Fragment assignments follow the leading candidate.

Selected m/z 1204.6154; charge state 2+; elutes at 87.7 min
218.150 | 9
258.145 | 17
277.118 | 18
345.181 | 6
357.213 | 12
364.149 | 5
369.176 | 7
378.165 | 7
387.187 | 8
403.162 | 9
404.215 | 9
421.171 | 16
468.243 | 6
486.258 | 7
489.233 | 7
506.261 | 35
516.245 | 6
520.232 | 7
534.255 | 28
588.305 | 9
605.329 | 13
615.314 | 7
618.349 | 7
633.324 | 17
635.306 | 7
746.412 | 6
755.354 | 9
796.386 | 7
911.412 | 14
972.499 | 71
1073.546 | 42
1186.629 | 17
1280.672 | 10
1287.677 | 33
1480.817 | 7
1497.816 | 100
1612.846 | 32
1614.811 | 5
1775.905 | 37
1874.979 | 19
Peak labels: 218.150 y2 | 404.215 y4 | 618.349 y6 | 972.499 y9 | 1073.546 y10 | 1186.629 y11 | 1287.677 y12 | 1497.816 y14 | 1612.846 y15 | 1775.905 y16 | 1874.979 y17 | 277.118 b2 | 364.149 b3 | 421.171 b4 | 534.255 b5 | 633.324 b6 | 796.386 b7 | 911.412 b8 | 387.187 y4-NH3 | 403.162 b4-H2O | 516.245 b5-H2O | 615.314 b6-H2O | 506.261 a5 | 605.329 a6 | 258.145 int(SGI) | 357.213 int(SGIV) | 378.165 int(VYD) | 489.233 int(YDPI)
ID: FESGIVYDPITLTPEQTIADAK (prob. 99%)
Elemental formula: C109H170N24O37
Precursor mass error: +0.2 ppm
Backbone bonds with an ion: 14 of 21
From protein: Inosine-5'-monophosphate dehydrogenase (guaB, A1AZL0)
Protein positions: 87-108
Species: Paracoccus denitrificans
Precursor neutral mass: 2407.216 Da
Residues whose order the peaks leave open: F1-E2, P9-I10, P14-Q16, T17-I18, A19-D20, A21-K22

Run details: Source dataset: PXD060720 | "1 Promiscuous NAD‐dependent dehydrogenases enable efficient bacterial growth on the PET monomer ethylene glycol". Sample: Paracoccus denitrificans SD1. Experimental condition: material: cells. Proteolysis: trypsin. Spectra were recorded on Orbitrap Exploris 480 using HCD fragmentation.